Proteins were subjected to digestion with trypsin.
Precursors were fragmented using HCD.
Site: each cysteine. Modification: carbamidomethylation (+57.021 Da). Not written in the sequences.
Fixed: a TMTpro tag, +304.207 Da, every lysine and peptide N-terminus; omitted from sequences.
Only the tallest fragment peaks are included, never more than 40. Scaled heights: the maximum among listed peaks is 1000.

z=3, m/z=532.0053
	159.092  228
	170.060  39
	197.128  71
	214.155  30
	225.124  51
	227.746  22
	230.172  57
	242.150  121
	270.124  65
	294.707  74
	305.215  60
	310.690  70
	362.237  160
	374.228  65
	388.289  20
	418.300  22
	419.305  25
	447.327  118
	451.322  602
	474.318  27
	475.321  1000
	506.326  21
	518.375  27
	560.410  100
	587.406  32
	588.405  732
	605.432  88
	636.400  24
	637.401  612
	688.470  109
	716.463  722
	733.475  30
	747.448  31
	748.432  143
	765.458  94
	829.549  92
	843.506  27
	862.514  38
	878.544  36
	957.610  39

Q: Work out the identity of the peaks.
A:
475.321 b2
588.405 b3
716.463 b4
637.401 y2
451.322 y1
159.092 immonium W
362.237 b1
748.432 y3-NH3
242.150 internal-LQ
447.327 a2
688.470 a4
560.410 a3
765.458 y3
829.549 b5
310.690 y2-NH3++
305.215 intact tag
957.610 b6
878.544 y4
747.448 y3-H2O
214.155 internal-LQ-CO

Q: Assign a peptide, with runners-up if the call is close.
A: GLLQLQWK
Estimated confidence: confident
Other contenders: none close

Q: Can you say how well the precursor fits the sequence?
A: The error is +2.6 ppm relative to the theoretical m/z of 532.0039.

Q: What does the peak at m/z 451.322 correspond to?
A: The annotation at m/z 451.322 is y1, which stands for the last residue (K), charge 1+.

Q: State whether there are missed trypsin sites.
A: None.